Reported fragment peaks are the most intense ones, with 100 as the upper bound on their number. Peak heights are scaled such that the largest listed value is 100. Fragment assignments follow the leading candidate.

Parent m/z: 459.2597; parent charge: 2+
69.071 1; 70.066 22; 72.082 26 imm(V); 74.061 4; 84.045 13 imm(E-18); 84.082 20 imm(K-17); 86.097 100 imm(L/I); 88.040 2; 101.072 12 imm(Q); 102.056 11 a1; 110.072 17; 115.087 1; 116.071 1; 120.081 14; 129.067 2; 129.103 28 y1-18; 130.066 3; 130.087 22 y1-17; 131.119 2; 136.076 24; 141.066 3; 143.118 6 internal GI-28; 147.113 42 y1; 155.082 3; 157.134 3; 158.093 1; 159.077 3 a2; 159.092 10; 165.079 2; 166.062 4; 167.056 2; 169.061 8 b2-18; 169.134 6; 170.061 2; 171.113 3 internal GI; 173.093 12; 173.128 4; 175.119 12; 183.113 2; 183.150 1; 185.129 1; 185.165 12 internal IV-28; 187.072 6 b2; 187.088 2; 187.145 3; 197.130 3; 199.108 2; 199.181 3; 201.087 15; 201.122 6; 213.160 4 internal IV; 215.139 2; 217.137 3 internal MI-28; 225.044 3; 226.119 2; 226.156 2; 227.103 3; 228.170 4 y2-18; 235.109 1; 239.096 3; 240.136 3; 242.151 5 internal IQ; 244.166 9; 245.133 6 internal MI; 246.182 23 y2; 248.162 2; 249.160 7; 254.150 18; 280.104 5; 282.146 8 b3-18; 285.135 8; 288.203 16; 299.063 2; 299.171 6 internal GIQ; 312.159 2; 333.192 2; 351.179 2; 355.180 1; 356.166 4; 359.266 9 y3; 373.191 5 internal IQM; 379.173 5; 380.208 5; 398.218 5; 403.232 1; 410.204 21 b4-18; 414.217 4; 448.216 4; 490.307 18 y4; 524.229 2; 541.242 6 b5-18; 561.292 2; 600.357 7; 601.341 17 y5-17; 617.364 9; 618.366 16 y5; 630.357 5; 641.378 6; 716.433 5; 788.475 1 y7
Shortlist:
* EGIQMIVK (confidence 0.99)
Mods: none
Molecular formula: C40H72N10O12S
Monoisotopic mass: 916.5052 Da
Explained intensity: 56%
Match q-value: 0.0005
Neutral mass: 916.505 Da
Order taken from the database: none

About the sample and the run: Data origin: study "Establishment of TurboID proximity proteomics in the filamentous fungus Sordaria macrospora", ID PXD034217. The sample was prepared from Sordaria macrospora. Sample details: material: mycelium; medium: Sordaria Westergaard's medium with 50 nM biotin and 40 mg/L arginine; time: 4 days growth; treatment: biotin boost 10 µM, 30 min; extract: biotin affinity purification (Strep-Tactin). The proteins underwent trypsin digestion. Mass spectrometer used: Q Exactive HF. Fragment peaks have been charge-reduced to 1+ wherever their charge could be determined.